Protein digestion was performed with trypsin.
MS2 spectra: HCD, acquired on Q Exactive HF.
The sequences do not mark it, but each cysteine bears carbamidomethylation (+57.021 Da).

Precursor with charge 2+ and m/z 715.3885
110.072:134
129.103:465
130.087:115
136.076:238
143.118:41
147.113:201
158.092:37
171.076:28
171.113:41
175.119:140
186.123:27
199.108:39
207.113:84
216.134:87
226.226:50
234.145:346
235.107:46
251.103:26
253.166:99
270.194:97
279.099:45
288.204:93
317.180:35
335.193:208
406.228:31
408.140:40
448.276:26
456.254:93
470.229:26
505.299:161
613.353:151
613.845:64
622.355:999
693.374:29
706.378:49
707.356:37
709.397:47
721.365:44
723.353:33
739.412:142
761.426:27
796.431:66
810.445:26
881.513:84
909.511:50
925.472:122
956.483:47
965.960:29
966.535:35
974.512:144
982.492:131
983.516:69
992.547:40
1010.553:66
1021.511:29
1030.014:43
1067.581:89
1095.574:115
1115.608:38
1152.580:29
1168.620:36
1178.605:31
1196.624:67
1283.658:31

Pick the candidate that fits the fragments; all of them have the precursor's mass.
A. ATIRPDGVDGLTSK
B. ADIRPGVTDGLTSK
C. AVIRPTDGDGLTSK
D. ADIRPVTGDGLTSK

B = ADIRPGVTDGLTSK. The b and y ions that match come to 11 for A, 16 for B, 12 for C and 14 for D.

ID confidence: almost certain
Annotated peaks: 622.355 = y12++ | 129.103 = y1-H2O | 234.145 = y2 | 335.193 = y3 | 147.113 = y1 | 505.299 = y5 | 613.353 = y12-H2O++ | 974.512 = y10 | 982.492 = b10 | 925.472 = b9 | 130.087 = y1-NH3 | 1095.574 = b11 | 270.194 = internal IR | 456.254 = b4 | 1067.581 = a11 | 216.134 = y2-H2O | 1196.624 = b12 | 613.845 = y12-NH3++ | 706.378 = p-H2O++ | 709.397 = b7 | 721.365 = y7 | 171.113 = internal GL | 143.118 = internal GL-CO | 317.180 = y3-H2O | 1283.658 = b13 | 1178.605 = b12-H2O | 810.445 = b8 | 448.276 = y4